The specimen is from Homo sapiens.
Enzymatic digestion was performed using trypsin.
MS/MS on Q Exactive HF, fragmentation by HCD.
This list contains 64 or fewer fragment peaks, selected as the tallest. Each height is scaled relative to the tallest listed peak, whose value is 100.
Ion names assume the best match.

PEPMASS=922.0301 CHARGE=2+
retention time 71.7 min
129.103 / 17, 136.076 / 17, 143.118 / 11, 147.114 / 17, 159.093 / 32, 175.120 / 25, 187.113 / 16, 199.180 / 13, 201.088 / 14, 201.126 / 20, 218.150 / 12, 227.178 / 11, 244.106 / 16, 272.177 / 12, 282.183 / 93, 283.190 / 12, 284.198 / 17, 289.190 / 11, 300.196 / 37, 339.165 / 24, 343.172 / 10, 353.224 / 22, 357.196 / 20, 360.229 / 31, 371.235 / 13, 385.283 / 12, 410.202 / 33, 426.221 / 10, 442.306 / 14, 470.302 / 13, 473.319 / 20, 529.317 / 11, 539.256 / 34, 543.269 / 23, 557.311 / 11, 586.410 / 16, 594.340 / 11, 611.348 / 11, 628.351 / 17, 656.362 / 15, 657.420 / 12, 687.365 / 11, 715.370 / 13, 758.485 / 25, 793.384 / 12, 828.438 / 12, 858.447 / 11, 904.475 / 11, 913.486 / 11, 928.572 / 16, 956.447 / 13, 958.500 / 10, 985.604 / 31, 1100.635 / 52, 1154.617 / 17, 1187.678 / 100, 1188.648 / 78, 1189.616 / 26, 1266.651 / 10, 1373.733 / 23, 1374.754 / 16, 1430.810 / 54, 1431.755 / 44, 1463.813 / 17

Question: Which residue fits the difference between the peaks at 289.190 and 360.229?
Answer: Measured gap 71.039 versus residue mass 71.037: a match to alanine (A).

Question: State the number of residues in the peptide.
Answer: 19 residues long.

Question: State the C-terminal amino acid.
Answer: Residue: lysine (K).

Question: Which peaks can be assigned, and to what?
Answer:
- y13, 1187.678
- b3-H2O, 282.183
- y12, 1100.635
- b3, 300.196
- immonium W, 159.093
- y11, 985.604
- y4, 360.229
- y8, 758.485
- y14, 1373.733
- int LGW, 357.196
- y5, 473.319
- y2-NH3, 201.126
- y1, 147.114
- int LLG, 284.198
- y1-H2O, 129.103
- y10, 928.572
- a5, 442.306
- b5, 470.302
- y7, 657.420
- y2, 218.150
- y14++, 687.365
- y13++, 594.340
- y3, 289.190
- b8, 858.447

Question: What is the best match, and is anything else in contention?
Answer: {"VSLLGWSDGGITALIAAAK": "99%"}